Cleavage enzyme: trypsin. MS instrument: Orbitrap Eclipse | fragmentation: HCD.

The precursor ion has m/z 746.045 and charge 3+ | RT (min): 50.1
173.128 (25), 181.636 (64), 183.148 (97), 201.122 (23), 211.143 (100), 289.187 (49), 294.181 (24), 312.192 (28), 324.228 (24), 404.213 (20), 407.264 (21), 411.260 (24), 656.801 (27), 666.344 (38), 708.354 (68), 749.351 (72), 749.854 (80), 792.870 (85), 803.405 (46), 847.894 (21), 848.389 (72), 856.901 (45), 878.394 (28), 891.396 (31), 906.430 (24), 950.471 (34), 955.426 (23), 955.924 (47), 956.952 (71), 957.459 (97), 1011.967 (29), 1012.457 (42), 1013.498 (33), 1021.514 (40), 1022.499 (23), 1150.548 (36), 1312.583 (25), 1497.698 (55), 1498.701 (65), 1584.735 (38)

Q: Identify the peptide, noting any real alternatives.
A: LPITVQSPSYEAFHYVDAAK
Confidence in the match: confident

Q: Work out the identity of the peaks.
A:
- a2, 183.15
- y2-NH3, 201.12
- b2, 211.14
- y3, 289.19
- int(PIT-H2O), 294.18
- int(PIT), 312.19
- b3, 324.23
- y4, 404.21
- b4-H2O, 407.26
- int(PITV), 411.26
- y6, 666.34
- y19^3+, 708.35
- y13^2+, 749.35
- y13^2+ isotope, 749.85
- y14^2+, 792.87
- y7, 803.41
- y15-H2O^2+, 847.89
- y15-NH3^2+, 848.39
- y15^2+, 856.90
- y16^2+, 906.43
- y8, 950.47
- y17^2+, 956.95
- y17^2+ isotope, 957.46
- y18^2+, 1013.50
- y9, 1021.51
- y10, 1150.55
- y13, 1497.70
- y13 isotope, 1498.70
- y14, 1584.74